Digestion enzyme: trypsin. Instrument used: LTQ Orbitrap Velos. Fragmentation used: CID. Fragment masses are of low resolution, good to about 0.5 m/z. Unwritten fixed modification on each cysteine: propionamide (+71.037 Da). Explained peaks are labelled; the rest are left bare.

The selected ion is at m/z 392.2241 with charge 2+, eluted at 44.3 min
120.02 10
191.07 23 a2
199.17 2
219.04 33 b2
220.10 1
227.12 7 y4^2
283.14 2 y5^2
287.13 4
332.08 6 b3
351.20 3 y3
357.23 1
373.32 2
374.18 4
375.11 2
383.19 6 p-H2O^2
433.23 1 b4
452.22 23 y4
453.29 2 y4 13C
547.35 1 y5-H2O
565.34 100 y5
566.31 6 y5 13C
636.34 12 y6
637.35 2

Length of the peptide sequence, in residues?
Number of residues: 7.

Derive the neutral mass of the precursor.
In daltons, 782.434, from (m/z − 1.00728) × 2.

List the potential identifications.
FAITFGK - near certain

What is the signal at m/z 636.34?
Ion y6 is the peak at m/z 636.34: the last 6 residues (AITFGK), charge 1+.

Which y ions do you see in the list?
y3, y4, y5 and y6.

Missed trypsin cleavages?
The peptide contains none.

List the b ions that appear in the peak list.
b2, b3 and b4.